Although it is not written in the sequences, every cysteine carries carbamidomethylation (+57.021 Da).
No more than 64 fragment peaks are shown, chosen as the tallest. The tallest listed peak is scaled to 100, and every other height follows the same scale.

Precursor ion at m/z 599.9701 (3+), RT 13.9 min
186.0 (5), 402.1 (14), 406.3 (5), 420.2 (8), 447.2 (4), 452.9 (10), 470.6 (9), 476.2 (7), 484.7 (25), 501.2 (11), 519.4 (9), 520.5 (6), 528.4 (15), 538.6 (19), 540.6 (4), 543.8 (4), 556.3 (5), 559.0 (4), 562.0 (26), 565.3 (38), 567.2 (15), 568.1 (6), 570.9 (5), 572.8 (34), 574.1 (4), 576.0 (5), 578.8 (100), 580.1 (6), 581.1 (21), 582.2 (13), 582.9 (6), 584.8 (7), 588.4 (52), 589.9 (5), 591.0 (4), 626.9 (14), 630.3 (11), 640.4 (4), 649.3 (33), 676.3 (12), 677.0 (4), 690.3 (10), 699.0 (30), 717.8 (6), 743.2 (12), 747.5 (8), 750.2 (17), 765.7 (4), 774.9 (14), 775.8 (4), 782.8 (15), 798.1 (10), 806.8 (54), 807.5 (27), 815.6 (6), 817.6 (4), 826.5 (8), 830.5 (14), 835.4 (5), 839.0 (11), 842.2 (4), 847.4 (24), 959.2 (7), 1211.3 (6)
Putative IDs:
* NANM(+15.99)VRHESLEVPASK (confident)
Modifications: oxidation on M4 | Backbone bonds with an ion: 14 of 15 | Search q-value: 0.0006 | From protein: Small ribosomal subunit protein uS8 (rpsH, A0A2T5IPA9) | Location: 16-31 | Neutral mass: 1796.888 Da
Explained peaks:
mz,ion
806.8,y14(2+)
649.3,b11(2+)
699.0,b12(2+)
562.0,y15(3+)
484.7,b8(2+)
750.2,y13(2+)
528.4,b9(2+)
782.8,b14(2+)
830.5,y8
626.9,y11(2+)
402.1,y4
743.2,y7
676.3,y12(2+)
501.2,y5
630.3,y6
690.3,b12-NH3(2+) or b12-H2O(2+)
519.4,b9-H2O(2+)
826.5,b15(2+)
420.2,b7(2+)
747.5,b13(2+)
584.8,b10(2+)
959.2,y9
186.0,b2
447.2,b4

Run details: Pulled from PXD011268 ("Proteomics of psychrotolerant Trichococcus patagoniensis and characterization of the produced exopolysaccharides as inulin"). organism=Trichococcus patagoniensis. The sample: strain: DSM 18806T; material: cells; treatment: growth at 0 °C; extract: French press lysate, in-gel tryptic digest; fraction: gel slice d. enzyme=trypsin. Measured on LTQ Orbitrap (CID). The fragment scans are low resolution (about ±0.5 m/z).